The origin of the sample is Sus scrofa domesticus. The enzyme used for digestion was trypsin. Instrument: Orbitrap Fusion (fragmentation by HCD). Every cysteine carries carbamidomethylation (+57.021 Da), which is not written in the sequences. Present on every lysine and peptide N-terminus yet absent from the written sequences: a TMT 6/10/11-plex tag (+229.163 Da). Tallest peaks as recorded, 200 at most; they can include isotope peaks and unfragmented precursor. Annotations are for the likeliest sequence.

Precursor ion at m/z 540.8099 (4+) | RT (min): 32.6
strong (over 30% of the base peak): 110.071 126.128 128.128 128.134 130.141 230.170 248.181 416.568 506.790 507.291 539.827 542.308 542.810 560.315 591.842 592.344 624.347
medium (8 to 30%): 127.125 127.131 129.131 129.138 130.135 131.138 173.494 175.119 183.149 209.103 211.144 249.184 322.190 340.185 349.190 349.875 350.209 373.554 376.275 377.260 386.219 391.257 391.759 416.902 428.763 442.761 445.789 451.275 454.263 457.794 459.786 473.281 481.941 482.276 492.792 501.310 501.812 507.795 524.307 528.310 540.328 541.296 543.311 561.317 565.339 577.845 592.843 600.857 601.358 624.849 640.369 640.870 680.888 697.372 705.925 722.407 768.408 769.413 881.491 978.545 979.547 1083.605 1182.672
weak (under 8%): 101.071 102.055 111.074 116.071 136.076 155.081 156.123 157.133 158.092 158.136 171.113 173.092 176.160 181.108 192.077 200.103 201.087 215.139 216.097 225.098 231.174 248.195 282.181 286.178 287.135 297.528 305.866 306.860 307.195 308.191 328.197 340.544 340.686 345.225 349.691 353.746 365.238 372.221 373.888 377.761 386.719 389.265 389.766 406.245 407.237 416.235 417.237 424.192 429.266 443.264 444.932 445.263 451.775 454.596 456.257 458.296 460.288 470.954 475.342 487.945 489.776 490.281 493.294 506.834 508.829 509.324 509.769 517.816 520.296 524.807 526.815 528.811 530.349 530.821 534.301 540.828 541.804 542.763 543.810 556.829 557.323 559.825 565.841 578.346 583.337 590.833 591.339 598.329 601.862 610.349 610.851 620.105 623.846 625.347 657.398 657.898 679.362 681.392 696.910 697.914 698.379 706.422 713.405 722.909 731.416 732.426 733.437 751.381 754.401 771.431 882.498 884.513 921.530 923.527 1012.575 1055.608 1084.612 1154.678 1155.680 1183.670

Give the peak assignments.
175.119 (y1 +R); 345.225 (y3 +AV); 473.281 (y4 +Q); 560.315 (y5 +S); 697.372 (y6 +H); 349.190 (y6++); 768.408 (y7 +A); 881.491 (y8 +L); 978.545 (y9 +P); 489.776 (y9++); 322.190 (b3++ +RQE); 771.431 (b4 +Q); 386.219 (b4++); 884.513 (b5 +I); 442.761 (b5++); 1012.575 (b6 +Q); 506.790 (b6++); 1083.605 (b7 +A); 1182.672 (b8 +V); 591.842 (b8++); 640.369 (b9++ +P); 696.910 (b10++ +L); 732.426 (b11++ +A); 158.092 (y1-NH3); 328.197 (y3-NH3); 456.257 (y4-NH3); 679.362 (y6-H2O); 340.185 (y6-H2O++); 751.381 (y7-NH3); 754.401 (b4-NH3); 1055.608 (a7); 1154.678 (a8); 171.113 (internal-AV); 181.108 (internal-AH-CO); 183.149 (internal-PL-CO); 200.103 (internal-QA); 209.103 (internal-AH); 211.144 (internal-PL); 216.097 (internal-SQ); 225.098 (internal-HS); 282.181 (internal-PLA); 287.135 (internal-SQA); 424.192 (internal-AHSQ); 101.071 (imm(Q)); 102.055 (imm(E)); 110.071 (imm(H)); 230.170 (intact tag); 126.128 (reporter ion); 127.125 (reporter ion); 127.131 (reporter ion); 128.128 (reporter ion); 128.134 (reporter ion); 129.131 (reporter ion); 129.138 (reporter ion); 130.135 (reporter ion); 130.141 (reporter ion); 131.138 (reporter ion); 111.074 (imm(H) isotope); 231.174 (intact tag isotope); 340.686 (y6-H2O++ isotope); 349.691 (y6++ isotope); 386.719 (b4++ isotope); 443.264 (b5++ isotope); 490.281 (y9++ isotope); 507.291 (b6++ isotope); 507.795 (b6++ 2nd isotope); 561.317 (y5 isotope); 592.344 (b8++ isotope); 592.843 (b8++ 2nd isotope); 640.870 (b9++ isotope); 698.379 (y6 isotope); 769.413 (y7 isotope); 882.498 (y8 isotope); 979.547 (y9 isotope); 1084.612 (b7 isotope); 1155.680 (a8 isotope); 1183.670 (b8 isotope)

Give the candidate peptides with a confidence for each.
RQEQIQAVPLAHSQAVR [99%]

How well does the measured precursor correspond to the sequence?
The calculated value is m/z 540.8104, and the resulting error is -1.0 ppm.

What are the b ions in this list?
b3, b4, b5, b6, b7, b8, b9, b10 and b11.

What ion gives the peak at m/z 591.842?
For m/z 591.842, the assignment is b8++: the first 8 residues (RQEQIQAV), charge 2+.

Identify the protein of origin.
Plectin (A0A8D0NHE9), residues 1991 to 2007 (shared; other genes: 23).